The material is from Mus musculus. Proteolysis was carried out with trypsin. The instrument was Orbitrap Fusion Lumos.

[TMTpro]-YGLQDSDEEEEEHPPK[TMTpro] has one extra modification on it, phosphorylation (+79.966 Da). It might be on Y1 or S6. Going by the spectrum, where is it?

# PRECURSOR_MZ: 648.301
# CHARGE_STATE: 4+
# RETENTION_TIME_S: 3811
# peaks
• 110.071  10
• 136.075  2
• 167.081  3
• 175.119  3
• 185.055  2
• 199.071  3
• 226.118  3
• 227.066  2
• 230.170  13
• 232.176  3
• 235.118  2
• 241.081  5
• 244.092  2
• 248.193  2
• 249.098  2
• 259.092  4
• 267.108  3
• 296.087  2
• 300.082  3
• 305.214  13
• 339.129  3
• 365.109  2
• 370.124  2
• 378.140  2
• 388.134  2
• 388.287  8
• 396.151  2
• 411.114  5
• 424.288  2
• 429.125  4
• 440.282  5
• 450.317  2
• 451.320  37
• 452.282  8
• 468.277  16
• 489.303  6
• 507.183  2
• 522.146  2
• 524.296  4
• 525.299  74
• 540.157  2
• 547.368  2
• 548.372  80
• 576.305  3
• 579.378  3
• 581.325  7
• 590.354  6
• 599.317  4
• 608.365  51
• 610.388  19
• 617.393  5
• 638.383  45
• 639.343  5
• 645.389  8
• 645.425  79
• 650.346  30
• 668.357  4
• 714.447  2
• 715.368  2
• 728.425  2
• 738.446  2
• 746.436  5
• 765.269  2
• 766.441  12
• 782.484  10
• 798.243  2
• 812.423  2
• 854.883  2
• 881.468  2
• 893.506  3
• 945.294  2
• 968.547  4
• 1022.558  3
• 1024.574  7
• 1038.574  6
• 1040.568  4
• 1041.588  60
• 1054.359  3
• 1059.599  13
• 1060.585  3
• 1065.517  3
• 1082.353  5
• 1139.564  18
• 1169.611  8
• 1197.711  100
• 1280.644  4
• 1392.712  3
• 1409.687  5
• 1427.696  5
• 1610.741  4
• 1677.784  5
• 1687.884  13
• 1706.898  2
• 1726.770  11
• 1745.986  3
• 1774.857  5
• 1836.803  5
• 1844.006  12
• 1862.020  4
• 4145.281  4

Modification site S6, peptide [TMTpro]-YGLQDS[Phospho]DEEEEEHPPK[TMTpro]. The site that agrees with b1 at 468.277, b2 at 525.299 and b3 at 638.383 is S6 and not Y1.

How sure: 0.99
Labelled peaks: immonium H = 110.07, immonium Y = 136.08, int HP = 235.12, int EE-H2O = 241.08, int QD = 244.09, int EH-H2O = 249.10, int EE = 259.09, int EH = 267.11, tag ion = 305.21, int EEE-H2O = 370.12, int EEH-H2O = 378.14, int EEE = 388.13, int EEH = 396.15, a1 = 440.28, y1 = 451.32, b1 = 468.28, b2 = 525.30, y2 = 548.37, y7-H2O++ = 576.31, a3 = 610.39, b3 = 638.38, y3 = 645.43, a4 = 738.45, b4 = 766.44, y4 = 782.48, b5 = 881.47, y6-H2O = 1022.56, y6 = 1040.57, b7-H3PO4 = 1065.52, y7 = 1169.61, y8-H2O = 1280.64, y9-H2O = 1409.69, y9 = 1427.70, y12-H3PO4 = 1726.77